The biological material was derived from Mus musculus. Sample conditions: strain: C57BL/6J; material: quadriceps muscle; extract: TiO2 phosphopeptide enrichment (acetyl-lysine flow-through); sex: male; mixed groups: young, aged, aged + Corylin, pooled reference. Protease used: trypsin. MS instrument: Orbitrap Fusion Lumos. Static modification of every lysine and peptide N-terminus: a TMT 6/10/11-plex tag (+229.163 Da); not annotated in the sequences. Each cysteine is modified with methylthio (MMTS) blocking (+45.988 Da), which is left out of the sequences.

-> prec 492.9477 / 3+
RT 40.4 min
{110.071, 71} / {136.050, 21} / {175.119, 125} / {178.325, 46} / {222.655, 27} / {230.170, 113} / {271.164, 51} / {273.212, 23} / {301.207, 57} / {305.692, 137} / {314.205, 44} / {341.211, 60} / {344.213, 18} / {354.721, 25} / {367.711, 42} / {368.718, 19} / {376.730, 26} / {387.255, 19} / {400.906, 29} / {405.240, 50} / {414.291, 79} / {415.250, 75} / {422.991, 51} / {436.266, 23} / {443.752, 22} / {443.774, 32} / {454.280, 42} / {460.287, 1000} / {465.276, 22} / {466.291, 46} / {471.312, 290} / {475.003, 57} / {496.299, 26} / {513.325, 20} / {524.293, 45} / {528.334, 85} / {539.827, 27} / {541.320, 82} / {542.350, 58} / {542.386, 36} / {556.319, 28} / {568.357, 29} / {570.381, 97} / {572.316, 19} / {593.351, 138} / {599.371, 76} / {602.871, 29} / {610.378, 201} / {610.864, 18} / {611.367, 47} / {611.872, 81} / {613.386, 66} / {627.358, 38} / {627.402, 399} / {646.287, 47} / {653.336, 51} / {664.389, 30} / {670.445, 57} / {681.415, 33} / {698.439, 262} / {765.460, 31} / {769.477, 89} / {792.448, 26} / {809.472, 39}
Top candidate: ALGVGAAPS[+79.9663]LRR 99%
Modifications: phosphorylation on S9
Elemental formula: C58[13C]4H111N19[15N]O19P
Precursor mass error: +2.4 ppm
Intensity explained: 65%
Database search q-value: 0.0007
Protein match: Glutathione reductase, mitochondrial (Gsr, P47791)
Protein positions: 7-18
Neutral mass: 1475.821 Da
Order not shown by the fragments: P8-S9, L10-R11
Annotated peaks: y1 +R = 175.119, y3^2+ +LR = 222.655, b1 +A = 301.207, b2 +L = 414.291, b3 +G = 471.312, b4 +V = 570.381, b5 +G = 627.402, b6 +A = 698.439, b7 +A = 769.477, y4-H3PO4 = 513.325, y5-H3PO4 = 610.378, y5-H3PO4^2+ = 305.692, y6-H3PO4 = 681.415, y6-H3PO4^2+ = 341.211, y7-H3PO4^2+ = 376.730, y8-H3PO4 = 809.472, y8-H3PO4^2+ = 405.240, y11-H3PO4^2+ = 539.827, b11-H3PO4^2+ = 602.871, a1 = 273.212, a4 = 542.386, a6 = 670.445, precursor-H3PO4^3+ = 460.287, whole tag = 230.170